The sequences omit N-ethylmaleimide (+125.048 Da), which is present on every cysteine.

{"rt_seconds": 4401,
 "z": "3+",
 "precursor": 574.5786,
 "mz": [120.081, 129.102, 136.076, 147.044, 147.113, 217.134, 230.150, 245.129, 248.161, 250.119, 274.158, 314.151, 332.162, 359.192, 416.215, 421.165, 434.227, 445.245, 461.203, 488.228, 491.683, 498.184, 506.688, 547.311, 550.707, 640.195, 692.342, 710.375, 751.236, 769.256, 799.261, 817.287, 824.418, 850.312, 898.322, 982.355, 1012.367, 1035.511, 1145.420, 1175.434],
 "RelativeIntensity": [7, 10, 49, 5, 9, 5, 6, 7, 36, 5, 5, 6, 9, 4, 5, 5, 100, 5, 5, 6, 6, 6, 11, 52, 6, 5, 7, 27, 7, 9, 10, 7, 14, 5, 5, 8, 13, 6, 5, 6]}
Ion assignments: y1 at 147.11 | y2 at 248.16 | y4 at 434.23 | y5 at 547.31 | y5^2+ at 274.16 | y6 at 710.38 | y7 at 824.42 | b7 at 799.26 | b8 at 898.32 | b9 at 1012.37 | b10 at 1175.43 | y1-H2O at 129.10 | y2-H2O at 230.15 | y3-H2O at 359.19 | y4-H2O at 416.22 | int(PF-CO) at 217.13 | int(PF) at 245.13 | int(SPF-H2O) at 314.15 | int(SPF) at 332.16 | int(SPFI) at 445.25 | imm F at 120.08 | imm Y at 136.08
Ranked matches:
- DGSPFIEVNYLGETK and an iron(III) ion in place of three protons (+52.911 Da), position not fixed by the fragments (high, 90%)
Measured neutral mass: 1720.714 Da

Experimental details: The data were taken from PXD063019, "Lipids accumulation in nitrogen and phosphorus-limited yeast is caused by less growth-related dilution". Organisms in this study: Yarrowia lipolytica and Rhodotorula toruloides. Sample details: strain: IFO0880; material: cells; method: label-free data-dependent acquisition, Orbitrap Fusion Lumos. Digest: trypsin. Note that fragmentation was by HCD.